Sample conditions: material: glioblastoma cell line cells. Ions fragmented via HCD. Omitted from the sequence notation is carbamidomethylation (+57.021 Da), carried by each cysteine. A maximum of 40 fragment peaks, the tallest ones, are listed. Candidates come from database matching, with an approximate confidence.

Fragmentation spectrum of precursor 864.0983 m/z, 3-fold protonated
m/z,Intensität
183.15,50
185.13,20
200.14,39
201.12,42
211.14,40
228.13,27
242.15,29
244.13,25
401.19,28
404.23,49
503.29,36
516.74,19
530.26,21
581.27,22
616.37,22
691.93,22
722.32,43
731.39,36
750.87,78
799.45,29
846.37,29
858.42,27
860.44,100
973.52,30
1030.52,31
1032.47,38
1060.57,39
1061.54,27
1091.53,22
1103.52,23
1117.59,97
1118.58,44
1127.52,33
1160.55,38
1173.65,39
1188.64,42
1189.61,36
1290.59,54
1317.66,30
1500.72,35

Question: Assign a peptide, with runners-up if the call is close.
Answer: FLEM(ox)ANPNVAGLEAGSIEDIVTQR (near certain, 99%)

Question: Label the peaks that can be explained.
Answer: 404.23 = y3+ +TQR; 503.29 = y4+ +V; 616.37 = y5+ +I; 731.39 = y6+ +D; 860.44 = y7+ +E; 973.52 = y8+ +I; 1060.57 = y9+ +S; 1117.59 = y10+ +G; 1188.64 = y11+ +A; 1317.66 = y12+ +E; 722.32 = b6+; 1032.47 = b9+ +PNV; 1103.52 = b10+ +A; 1160.55 = b11+ +G; 858.42 = parent-NH3+++; 201.12 = int(SI); 228.13 = int(VAG); 242.15 = int(AGL)

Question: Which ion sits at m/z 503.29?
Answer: The ion observed at m/z 503.29 is y4+. It represents the last 4 residues (VTQR), charge 1+.

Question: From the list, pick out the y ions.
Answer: y3, y4, y5, y6, y7, y8, y9, y10, y11 and y12.

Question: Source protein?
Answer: Microtubule-actin cross-linking factor 1, isoforms 1/2/3/4/5 (MACF1, Q9UPN3), residues 3244 to 3267.

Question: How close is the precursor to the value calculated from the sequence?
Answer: Theory gives m/z 864.0988; the error is then -0.5 ppm.